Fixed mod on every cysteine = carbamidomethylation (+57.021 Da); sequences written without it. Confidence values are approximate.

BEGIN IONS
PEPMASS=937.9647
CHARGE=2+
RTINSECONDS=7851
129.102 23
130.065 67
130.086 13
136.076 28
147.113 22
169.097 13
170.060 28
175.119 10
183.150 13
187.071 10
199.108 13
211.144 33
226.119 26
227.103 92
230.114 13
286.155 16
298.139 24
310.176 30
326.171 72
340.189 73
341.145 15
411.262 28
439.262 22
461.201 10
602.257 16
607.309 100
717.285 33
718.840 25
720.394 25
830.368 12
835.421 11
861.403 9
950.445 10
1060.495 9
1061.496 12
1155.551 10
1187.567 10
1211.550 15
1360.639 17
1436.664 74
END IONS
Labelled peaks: 147.113 = y1, 310.176 = y2, 607.309 = y5, 720.394 = y6, 835.421 = y7, 950.445 = y8, 1211.550 = y10, 1436.664 = y12, 718.840 = y12++, 211.144 = b2, 340.189 = b3, 129.102 = y1-H2O, 130.086 = y1-NH3, 183.150 = a2, 169.097 = PA internal, 199.108 = PE-CO internal, 226.119 = PQ internal, 227.103 = PE internal, 298.139 = PAE internal, 326.171 = PEV internal, 461.201 = PAEY internal, 602.257 = PQNFD internal, 717.285 = PQNFDD internal, 136.076 = Imm-Y
Sequences that fit:
* IPEVPQNFDDIPAEYK, probability 99%
Molecular formula: C86H127N19O28 | Error: +2.7 ppm | Explained intensity: 73% | Protein match: Fatty-acid and retinol-binding protein 2 (far-2, P34383) | Precursor neutral mass: 1873.915 Da | Termini: one end was not made by the enzyme | Residues whose order the peaks leave open: I1-P2, P5-Q6, N7-F8, P12-E14

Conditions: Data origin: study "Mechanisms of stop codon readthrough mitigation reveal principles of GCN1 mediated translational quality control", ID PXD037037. The study covers Caenorhabditis elegans and Homo sapiens. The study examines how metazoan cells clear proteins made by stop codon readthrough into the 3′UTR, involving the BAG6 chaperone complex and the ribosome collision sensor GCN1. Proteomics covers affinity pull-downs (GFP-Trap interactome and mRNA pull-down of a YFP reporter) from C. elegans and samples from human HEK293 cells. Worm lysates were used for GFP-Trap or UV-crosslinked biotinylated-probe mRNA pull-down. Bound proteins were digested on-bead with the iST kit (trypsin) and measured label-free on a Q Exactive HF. Enzyme: trypsin. Instrument: Q Exactive HF; fragmentation: HCD.